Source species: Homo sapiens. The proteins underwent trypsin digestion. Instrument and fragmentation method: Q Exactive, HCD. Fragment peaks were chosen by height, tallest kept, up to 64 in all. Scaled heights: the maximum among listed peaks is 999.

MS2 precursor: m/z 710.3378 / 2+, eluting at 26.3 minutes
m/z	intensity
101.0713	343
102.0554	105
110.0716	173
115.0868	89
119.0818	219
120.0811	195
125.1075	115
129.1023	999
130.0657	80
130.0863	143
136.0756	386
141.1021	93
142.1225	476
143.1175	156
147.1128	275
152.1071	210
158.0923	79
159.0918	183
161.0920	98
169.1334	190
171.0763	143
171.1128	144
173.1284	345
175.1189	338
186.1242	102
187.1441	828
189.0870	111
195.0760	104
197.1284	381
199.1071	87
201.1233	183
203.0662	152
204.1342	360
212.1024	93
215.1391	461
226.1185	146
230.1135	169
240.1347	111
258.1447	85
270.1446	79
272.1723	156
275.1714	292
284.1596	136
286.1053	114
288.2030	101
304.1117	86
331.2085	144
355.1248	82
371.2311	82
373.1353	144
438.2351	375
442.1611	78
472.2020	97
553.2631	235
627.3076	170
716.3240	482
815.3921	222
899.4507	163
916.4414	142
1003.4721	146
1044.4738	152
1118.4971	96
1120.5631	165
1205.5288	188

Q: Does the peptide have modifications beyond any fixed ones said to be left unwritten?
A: Nope.

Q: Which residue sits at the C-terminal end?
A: It is lysine (K).

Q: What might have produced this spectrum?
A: LTSDSTVYDYAGK
Reliability: very high

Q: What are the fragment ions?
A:
129.1023	y1-H2O
187.1441	a2
716.3240	y6
215.1391	b2
136.0756	Imm-Y
197.1284	b2-H2O
438.2351	y4
204.1342	y2
173.1284	internal TV-CO
275.1714	y3
147.1128	y1
553.2631	y5
815.3921	y7
1205.5288	y11
201.1233	internal TV
203.0662	internal SD
1003.4721	y9
130.0863	y1-NH3
171.0763	internal TS-H2O
916.4414	y8
284.1596	b3-H2O
286.1053	internal TSD-H2O
189.0870	internal TS
186.1242	y2-H2O
161.0920	internal TS-CO
1118.4971	y10
304.1117	internal TSD
258.1447	y3-NH3
442.1611	internal YDY

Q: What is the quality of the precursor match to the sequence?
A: The calculated value is m/z 710.3355, and the resulting error is +3.2 ppm.

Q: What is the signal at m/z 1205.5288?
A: Identity of m/z 1205.5288: y11 - the last 11 residues (SDSTVYDYAGK), charge 1+.